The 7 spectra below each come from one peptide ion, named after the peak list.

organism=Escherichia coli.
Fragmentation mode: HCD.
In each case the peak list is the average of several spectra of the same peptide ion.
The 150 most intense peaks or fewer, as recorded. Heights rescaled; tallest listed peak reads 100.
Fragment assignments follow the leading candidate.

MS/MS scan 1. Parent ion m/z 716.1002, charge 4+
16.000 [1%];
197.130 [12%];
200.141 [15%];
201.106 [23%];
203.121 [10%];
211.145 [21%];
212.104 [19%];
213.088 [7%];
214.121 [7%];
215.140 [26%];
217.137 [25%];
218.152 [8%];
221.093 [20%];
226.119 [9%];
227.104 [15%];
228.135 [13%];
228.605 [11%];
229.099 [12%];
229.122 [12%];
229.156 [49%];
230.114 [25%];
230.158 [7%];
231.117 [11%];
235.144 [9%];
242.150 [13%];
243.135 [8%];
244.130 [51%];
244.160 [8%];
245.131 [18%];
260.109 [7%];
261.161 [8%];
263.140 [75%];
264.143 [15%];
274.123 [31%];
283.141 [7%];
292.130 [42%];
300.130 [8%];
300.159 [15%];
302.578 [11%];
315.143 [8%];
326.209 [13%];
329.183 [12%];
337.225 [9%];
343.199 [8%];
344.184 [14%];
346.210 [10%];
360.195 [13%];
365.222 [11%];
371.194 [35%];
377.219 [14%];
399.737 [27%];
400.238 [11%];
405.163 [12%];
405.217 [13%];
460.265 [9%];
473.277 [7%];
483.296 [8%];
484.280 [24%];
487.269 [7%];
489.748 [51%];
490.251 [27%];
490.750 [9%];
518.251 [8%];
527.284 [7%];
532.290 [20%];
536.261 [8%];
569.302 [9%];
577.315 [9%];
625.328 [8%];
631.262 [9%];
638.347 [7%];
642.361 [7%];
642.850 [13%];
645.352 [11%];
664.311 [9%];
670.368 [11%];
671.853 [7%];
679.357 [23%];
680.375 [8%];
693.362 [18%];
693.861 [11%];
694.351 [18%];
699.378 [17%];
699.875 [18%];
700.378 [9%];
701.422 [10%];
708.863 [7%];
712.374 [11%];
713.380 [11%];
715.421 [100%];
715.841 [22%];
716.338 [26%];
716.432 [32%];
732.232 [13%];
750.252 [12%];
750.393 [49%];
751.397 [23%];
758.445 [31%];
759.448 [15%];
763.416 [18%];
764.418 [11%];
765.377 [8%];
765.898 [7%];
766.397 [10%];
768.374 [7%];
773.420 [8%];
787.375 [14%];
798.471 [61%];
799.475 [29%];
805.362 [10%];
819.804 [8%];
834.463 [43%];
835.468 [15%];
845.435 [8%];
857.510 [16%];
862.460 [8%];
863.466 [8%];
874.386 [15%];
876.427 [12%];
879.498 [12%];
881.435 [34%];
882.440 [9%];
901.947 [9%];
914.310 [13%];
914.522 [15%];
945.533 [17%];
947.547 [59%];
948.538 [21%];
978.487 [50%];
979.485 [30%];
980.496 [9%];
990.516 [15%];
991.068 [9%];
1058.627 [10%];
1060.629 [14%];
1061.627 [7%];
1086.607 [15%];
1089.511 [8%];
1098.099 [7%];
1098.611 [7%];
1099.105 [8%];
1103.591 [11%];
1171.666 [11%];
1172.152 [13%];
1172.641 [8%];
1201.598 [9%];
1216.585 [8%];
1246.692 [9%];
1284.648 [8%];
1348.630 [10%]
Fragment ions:
y2-H2O 200.141
y2 218.152
b2 221.093
internal SGV-H2O 226.119
internal GAL 242.150
internal SGV 244.130
internal SGV isotope 245.131
b3-H2O 274.123
b3 292.130
y3-NH3 329.183
internal QTI 343.199
y3 346.210
a4 377.219
b4 405.217
y8++ 489.748
y8++ isotope 490.251
y8++ 2nd isotope 490.750
y4 532.290
b5 536.261
b6 664.311
y5 679.357
y6 750.393
y6 isotope 751.397
y7 881.435
y7 isotope 882.440
y8 978.487
y8 isotope 979.485
y8 2nd isotope 980.496
Ranked matches: {"YGALMQTISGVHYN(+0.98)FSLPMAFWQAK": "90%"}
Calculated mass: 2860.3717 Da
Explained intensity: 25%
Protein: Glutamate--cysteine ligase (gshA, P0A6W9)
Taxon: Escherichia coli
Residues the ladder does not order: Y1-G2, T7-L17, A24-K25

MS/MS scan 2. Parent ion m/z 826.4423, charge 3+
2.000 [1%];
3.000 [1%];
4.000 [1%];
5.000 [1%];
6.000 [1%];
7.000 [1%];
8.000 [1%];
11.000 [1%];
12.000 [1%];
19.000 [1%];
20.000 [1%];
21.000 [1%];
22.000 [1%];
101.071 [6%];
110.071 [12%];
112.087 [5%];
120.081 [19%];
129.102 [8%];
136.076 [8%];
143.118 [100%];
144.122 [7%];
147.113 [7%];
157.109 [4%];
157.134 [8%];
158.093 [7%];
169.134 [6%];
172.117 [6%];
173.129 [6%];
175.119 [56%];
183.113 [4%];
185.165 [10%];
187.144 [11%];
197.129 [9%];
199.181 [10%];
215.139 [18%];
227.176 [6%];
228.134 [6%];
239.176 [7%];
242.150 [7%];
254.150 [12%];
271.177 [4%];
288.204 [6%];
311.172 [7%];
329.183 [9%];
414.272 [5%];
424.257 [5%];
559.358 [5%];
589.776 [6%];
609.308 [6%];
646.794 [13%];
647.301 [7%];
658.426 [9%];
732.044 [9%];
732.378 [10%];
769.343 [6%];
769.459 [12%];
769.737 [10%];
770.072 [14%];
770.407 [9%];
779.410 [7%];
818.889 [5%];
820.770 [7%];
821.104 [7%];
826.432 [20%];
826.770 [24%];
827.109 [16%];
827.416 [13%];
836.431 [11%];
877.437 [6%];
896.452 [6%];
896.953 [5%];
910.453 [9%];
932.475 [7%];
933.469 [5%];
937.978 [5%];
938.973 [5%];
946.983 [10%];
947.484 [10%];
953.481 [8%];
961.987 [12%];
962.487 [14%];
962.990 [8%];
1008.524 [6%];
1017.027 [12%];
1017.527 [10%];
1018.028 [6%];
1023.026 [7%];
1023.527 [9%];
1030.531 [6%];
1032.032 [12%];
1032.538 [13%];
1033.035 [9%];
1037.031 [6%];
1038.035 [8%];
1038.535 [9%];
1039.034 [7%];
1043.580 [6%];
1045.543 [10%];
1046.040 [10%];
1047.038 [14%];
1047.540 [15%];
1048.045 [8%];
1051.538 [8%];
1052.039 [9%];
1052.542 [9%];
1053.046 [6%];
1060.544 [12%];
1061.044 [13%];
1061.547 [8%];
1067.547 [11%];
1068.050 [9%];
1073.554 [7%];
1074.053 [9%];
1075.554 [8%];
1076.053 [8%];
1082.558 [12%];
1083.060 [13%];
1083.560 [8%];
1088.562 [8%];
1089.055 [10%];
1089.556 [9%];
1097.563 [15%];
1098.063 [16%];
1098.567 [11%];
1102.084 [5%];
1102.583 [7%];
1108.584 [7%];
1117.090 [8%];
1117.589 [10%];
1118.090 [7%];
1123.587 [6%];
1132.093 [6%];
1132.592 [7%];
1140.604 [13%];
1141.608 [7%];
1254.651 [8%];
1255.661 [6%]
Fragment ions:
imm. Q 101.071
imm. R-NH3 112.087
a2 143.118
a2 isotope 144.122
y1-H2O 157.109
y1-NH3 158.093
y1 175.119
internal GLG 228.134
y2-NH3 271.177
y2 288.204
internal TGLG 329.183
b5-H2O 424.257
y5 559.358
y10-NH3++ 589.776
y6 658.426
y21+++ 732.044
y21+++ isotope 732.378
y22+++ 769.737
y22+++ isotope 770.072
y22+++ 2nd isotope 770.407
y15-NH3++ 818.889
precursor-NH3+++ 820.770
precursor-NH3+++ isotope 821.104
precursor+++ 826.432
precursor+++ isotope 826.770
precursor+++ 2nd isotope 827.109
y8 953.481
y18++ 961.987
y18++ isotope 962.487
y18++ 2nd isotope 962.990
y20-H2O++ 1038.035
y20-H2O++ isotope 1038.535
y20-H2O++ 2nd isotope 1039.034
y20++ 1047.038
y20++ isotope 1047.540
y20++ 2nd isotope 1048.045
y21-H2O++ 1088.562
y21-H2O++ isotope 1089.055
y21-H2O++ 2nd isotope 1089.556
y21++ 1097.563
y21++ isotope 1098.063
y21++ 2nd isotope 1098.567
Ranked matches: {"AVITGLGIVSSIGNNQQEVLASLR with a potassium ion in place of a proton (+37.956 Da) (unlocalised)": "90%"}
Protein: 3-oxoacyl-[acyl-carrier-protein] synthase 1 (fabB, P0A953)
Taxon: Escherichia coli

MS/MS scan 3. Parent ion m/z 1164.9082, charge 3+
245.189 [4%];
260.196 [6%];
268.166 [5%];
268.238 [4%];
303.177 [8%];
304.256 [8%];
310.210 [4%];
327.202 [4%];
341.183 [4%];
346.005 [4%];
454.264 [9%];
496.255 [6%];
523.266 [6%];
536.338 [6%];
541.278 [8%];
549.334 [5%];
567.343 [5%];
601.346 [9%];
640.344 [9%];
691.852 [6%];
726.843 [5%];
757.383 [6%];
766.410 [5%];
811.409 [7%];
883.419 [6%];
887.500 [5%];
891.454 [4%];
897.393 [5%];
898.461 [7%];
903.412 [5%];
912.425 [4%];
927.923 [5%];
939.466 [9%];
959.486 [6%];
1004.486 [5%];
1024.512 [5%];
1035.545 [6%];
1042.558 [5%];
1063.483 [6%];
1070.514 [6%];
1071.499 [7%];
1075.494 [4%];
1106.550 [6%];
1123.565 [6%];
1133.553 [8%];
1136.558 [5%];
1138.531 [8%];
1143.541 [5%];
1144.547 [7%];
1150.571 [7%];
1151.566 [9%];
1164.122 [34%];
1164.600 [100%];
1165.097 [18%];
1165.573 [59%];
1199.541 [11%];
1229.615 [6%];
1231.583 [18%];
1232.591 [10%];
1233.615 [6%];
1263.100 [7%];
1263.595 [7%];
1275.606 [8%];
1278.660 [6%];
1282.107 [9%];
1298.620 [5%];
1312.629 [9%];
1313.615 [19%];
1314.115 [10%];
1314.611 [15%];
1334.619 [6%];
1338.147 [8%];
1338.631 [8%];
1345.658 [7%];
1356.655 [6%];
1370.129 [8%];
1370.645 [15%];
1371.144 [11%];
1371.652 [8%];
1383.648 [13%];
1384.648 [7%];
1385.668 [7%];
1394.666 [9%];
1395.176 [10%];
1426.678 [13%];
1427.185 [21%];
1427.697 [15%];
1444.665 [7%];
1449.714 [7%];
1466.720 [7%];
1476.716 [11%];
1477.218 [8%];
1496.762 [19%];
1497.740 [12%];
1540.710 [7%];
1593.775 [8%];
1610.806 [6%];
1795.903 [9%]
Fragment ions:
y2 260.196
internal GPI 268.166
internal PIV 310.210
b5-H2O 523.266
y4 536.338
b5 541.278
b6 640.344
y6 811.409
y8 939.466
y9 1070.514
y10 1199.541
y11 1312.629
y24-CH4SO++ 1338.631
y24++ 1370.645
y24++ isotope 1371.144
y24++ 2nd isotope 1371.652
y12 1383.648
y12 isotope 1384.648
y12 2nd isotope 1385.668
b14-H2O 1466.720
y26++ 1476.716
y26++ isotope 1477.218
y13 1496.762
Ranked matches: {"WSGPIVLLTSLDSDM(+15.99)N(+0.98)HILALEMGAC(+57.02)DYILK": "90%"}
Calculated mass: 3491.7027 Da
Explained intensity: 22%
Protein: Transcriptional regulatory protein RstA (rstA, P52108)
Taxon: Escherichia coli
Residues the ladder does not order: W1-I5, L8-I18, G24-A25, C26-D27, Y28-I29, L30-K31

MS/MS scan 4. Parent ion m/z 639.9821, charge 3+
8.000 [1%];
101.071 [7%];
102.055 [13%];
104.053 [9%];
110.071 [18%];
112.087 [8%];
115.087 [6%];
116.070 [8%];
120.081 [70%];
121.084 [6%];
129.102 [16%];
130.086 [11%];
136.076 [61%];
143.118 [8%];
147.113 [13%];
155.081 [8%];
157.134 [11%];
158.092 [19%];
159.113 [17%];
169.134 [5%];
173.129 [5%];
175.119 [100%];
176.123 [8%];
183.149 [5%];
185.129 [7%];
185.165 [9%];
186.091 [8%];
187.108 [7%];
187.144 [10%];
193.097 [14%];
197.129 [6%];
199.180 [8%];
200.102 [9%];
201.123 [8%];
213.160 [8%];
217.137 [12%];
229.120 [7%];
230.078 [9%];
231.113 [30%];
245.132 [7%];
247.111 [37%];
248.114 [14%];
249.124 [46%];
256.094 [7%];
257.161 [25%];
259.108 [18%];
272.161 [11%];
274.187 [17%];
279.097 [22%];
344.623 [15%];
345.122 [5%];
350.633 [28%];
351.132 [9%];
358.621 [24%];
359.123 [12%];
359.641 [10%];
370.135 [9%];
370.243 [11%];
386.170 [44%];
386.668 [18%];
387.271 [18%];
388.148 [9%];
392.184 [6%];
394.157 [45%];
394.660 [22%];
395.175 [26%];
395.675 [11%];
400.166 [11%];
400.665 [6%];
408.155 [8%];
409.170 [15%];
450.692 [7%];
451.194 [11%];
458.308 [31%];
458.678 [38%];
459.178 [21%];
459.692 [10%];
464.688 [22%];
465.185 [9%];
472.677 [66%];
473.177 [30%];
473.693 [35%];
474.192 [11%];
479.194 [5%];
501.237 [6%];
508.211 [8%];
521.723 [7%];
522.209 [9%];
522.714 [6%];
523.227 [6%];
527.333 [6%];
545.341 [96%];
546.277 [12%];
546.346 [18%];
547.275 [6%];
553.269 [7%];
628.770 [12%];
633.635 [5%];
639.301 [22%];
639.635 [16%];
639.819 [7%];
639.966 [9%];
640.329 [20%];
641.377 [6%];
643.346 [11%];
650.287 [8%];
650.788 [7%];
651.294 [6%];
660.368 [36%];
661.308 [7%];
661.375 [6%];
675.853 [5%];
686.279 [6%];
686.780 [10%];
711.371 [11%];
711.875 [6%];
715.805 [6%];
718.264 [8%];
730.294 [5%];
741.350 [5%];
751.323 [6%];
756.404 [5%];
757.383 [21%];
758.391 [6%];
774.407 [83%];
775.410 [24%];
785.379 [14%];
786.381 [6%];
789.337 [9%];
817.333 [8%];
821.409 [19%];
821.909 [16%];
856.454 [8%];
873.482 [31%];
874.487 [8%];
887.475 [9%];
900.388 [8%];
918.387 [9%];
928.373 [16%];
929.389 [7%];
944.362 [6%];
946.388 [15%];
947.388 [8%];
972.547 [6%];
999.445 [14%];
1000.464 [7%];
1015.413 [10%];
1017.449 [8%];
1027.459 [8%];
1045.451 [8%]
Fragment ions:
imm. Q 101.071
a1 102.055
imm. R-NH3 112.087
imm. F 120.081
imm. F isotope 121.084
imm. Y 136.076
internal AL-CO 157.134
y1-NH3 158.092
y1 175.119
y1 isotope 176.123
internal AL 185.129
internal LV-CO 185.165
internal AQ 200.102
internal LV 213.160
internal ND 230.078
a2 249.124
y2-NH3 257.161
b2-H2O 259.108
internal SAL 272.161
y2 274.187
y3-NH3 370.243
y3 387.271
internal NDSA 388.148
y4 458.308
b4-H2O 479.194
y5-H2O 527.333
y5 545.341
y5 isotope 546.346
y6-NH3 643.346
y6 660.368
y6 isotope 661.375
y12++ 675.853
y13++ 711.371
y13++ isotope 711.875
y7-H2O 756.404
y7-NH3 757.383
y7-NH3 isotope 758.391
y7 774.407
y7 isotope 775.410
y15++ 821.409
y15++ isotope 821.909
y8-NH3 856.454
y8 873.482
y8 isotope 874.487
a8 918.387
b8-H2O 928.373
b8-H2O isotope 929.389
b8 946.388
b8 isotope 947.388
y9 972.547
b9-H2O 1027.459
b9 1045.451
Ranked matches: {"EFGYAQVEVVNDSALVR plus a sodium ion in place of a proton (+21.982 Da), site not determined": "99%"}
Protein: GMP synthase [glutamine-hydrolyzing] (guaA, P04079)
Taxon: Escherichia coli

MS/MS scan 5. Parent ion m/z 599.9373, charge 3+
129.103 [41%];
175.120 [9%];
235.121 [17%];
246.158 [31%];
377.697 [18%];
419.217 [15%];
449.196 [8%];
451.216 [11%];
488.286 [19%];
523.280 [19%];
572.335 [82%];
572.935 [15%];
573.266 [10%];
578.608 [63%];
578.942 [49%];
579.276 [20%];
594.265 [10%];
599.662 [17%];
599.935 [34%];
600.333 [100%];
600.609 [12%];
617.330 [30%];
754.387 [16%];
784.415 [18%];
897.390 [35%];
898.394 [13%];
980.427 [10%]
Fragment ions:
y1 175.120
y2 246.158
y6++ 377.697
y7-CH4SO++ 419.217
b7++ 449.196
y7++ 451.216
y4 488.286
precursor-CH4SO+++ 578.608
precursor-CH4SO+++ isotope 578.942
precursor-CH4SO+++ 2nd isotope 579.276
precursor-NH3+++ 594.265
precursor+++ 599.935
y5 617.330
y6 754.387
b7 897.390
b7 isotope 898.394
b8-CH4SO 980.427
Ranked matches: {"YRYANNDM(+15.99)HELEAR": "90%"}
Calculated mass: 1796.7900 Da
Explained intensity: 54%
Residues the ladder does not order: Y1-D7, L11-E12

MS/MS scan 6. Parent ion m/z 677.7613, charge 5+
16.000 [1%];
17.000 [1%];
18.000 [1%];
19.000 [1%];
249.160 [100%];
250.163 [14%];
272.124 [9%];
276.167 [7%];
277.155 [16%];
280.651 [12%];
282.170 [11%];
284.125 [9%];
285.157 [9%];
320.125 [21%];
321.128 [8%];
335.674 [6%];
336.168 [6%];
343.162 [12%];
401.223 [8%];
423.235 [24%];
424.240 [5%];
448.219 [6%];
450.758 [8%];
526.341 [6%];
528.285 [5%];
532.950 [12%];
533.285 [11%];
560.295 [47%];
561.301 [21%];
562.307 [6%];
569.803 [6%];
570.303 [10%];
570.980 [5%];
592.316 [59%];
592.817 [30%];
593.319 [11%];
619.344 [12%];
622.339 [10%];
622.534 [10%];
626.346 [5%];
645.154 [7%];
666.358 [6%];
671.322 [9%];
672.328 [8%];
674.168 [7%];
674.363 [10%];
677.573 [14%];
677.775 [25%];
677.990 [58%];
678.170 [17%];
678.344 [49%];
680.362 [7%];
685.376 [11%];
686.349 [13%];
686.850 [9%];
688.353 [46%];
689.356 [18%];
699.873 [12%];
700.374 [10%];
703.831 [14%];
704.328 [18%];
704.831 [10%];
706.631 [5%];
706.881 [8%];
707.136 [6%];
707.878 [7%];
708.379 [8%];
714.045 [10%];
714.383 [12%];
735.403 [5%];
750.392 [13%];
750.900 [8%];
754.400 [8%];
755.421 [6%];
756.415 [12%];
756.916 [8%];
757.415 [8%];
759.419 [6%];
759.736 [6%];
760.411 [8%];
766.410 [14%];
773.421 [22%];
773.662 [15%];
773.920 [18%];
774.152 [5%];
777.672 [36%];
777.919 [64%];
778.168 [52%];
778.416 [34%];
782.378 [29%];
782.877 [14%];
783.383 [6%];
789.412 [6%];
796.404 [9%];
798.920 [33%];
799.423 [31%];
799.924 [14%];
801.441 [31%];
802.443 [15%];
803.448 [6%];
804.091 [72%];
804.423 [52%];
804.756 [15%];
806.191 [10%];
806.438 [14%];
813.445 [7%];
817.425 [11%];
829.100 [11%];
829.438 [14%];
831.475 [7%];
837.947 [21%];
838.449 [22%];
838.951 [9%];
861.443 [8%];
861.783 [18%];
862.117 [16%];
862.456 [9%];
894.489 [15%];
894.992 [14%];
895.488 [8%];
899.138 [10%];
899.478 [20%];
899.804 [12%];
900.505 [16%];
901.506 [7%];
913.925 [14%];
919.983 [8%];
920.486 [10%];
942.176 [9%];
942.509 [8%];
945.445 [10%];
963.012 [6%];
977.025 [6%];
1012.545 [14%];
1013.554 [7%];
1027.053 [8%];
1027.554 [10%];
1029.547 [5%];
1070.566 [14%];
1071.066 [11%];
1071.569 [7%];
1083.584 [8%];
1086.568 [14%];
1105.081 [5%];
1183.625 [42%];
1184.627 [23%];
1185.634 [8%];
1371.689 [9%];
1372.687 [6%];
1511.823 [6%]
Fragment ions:
a2 249.160
a2 isotope 250.163
y2 276.167
b2 277.155
y4++ 280.651
internal PGE 284.125
y5-H2O++ 335.674
y5-NH3++ 336.168
y6++ 401.223
y3 423.235
y3 isotope 424.240
y7++ 450.758
y14+++ 532.950
y14+++ isotope 533.285
y4 560.295
y4 isotope 561.301
y4 2nd isotope 562.307
y10++ 592.316
y10++ isotope 592.817
y10++ 2nd isotope 593.319
y28^5 622.534
y29^5 645.154
y5-NH3 671.322
y5-NH3 isotope 672.328
precursor-H2O^5 674.168
precursor-NH3^5 674.363
y12++ 686.349
y12++ isotope 686.850
y5 688.353
y5 isotope 689.356
b13-H2O++ 708.379
y19+++ 714.045
y19+++ isotope 714.383
y13++ 750.392
y13++ isotope 750.900
y20+++ 759.736
y14++ 798.920
y14++ isotope 799.423
y14++ 2nd isotope 799.924
y6 801.441
y6 isotope 802.443
y6 2nd isotope 803.448
b23+++ 829.100
b23+++ isotope 829.438
y23+++ 861.443
y23+++ isotope 861.783
y23+++ 2nd isotope 862.117
y23+++ 3rd isotope 862.456
y24+++ 899.138
y24+++ isotope 899.478
y24+++ 2nd isotope 899.804
y7 900.505
y7 isotope 901.506
y16++ 919.983
y16++ isotope 920.486
y18++ 1027.053
y18++ isotope 1027.554
y8 1029.547
y19++ 1070.566
y19++ isotope 1071.066
y19++ 2nd isotope 1071.569
y9 1086.568
y10 1183.625
y10 isotope 1184.627
y10 2nd isotope 1185.634
y12 1371.689
y12 isotope 1372.687
Ranked matches: {"YIGN(+0.98)IKLFASHSTIELPKGMPGEVLQHFTR": "99%"}
Calculated mass: 3383.7700 Da
Explained intensity: 47%
Protein: ATP-dependent RNA helicase DeaD (deaD, P0A9P6)
Taxon: Escherichia coli
Residues the ladder does not order: G3-K6, F8-S10, T13-I14, E15-L16, G19-M20, T29-R30

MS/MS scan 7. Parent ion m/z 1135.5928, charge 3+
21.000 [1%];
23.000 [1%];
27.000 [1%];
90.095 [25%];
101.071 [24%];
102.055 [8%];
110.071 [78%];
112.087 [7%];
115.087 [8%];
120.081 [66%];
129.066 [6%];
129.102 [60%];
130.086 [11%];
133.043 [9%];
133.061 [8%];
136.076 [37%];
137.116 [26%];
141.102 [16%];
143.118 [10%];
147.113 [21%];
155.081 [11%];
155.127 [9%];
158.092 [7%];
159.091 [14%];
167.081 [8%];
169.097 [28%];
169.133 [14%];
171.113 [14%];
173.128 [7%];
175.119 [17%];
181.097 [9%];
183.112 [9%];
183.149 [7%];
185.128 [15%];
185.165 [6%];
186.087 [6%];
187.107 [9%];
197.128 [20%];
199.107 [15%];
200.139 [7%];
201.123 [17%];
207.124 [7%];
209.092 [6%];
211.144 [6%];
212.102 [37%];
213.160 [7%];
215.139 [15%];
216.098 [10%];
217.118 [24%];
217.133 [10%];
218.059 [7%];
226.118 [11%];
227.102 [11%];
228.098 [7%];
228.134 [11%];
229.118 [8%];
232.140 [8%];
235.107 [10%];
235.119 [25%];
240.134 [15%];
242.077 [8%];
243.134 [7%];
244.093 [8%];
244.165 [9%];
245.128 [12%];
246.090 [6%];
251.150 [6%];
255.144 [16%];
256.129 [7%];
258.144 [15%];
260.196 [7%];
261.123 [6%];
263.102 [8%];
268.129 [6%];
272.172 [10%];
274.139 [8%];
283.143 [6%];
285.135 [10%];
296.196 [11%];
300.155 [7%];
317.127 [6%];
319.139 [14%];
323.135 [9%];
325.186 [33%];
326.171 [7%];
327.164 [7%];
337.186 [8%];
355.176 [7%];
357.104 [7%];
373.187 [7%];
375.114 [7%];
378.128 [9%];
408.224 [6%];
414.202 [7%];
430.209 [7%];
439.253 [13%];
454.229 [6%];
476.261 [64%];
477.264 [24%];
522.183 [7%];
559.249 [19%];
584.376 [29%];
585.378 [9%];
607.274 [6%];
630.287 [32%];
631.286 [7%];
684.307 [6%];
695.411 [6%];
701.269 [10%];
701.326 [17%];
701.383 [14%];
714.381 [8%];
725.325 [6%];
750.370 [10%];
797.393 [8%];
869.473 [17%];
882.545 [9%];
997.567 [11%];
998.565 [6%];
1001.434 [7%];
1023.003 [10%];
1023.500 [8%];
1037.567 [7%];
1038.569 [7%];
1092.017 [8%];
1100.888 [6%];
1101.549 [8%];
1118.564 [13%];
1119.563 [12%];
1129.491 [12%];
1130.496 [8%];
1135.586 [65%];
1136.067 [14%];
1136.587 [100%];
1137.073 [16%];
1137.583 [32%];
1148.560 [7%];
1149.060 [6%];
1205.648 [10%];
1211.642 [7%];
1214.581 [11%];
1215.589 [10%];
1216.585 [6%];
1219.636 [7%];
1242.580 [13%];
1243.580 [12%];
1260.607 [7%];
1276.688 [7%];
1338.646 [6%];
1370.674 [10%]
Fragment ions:
imm. Q 101.071
imm. E 102.055
imm. H 110.071
imm. R-NH3 112.087
imm. F 120.081
y1-H2O 129.102
y1-NH3 130.086
imm. Y 136.076
y1 147.113
y4++ 244.165
y2 260.196
a2 283.143
internal PNL 325.186
internal QPF 373.187
internal N(+0.98)GIQ 414.202
y5 584.376
y5 isotope 585.378
internal PFSNTH 684.307
y6-NH3 695.411
b5 725.325
y8 882.545
y9 997.567
y9 isotope 998.565
b7 1001.434
b9 1129.491
b9 isotope 1130.496
precursor+++ 1135.586
a10 1214.581
a10 isotope 1215.589
a10 2nd isotope 1216.585
b10 1242.580
b10 isotope 1243.580
b23-NH3++ 1338.646
b11 1370.674
Ranked matches: {"YFREEFEAGIKQPFSNTHLIN(+0.98)GIQPNLLK": "85%"}
Calculated mass: 3403.7565 Da
Explained intensity: 31%
Protein: NADH-quinone oxidoreductase subunit F (nuoF, P31979)
Taxon: Escherichia coli
Residues the ladder does not order: Y1-E5, F6-E7, A8-G9, Q12-I20, G22-Q24, N26-L27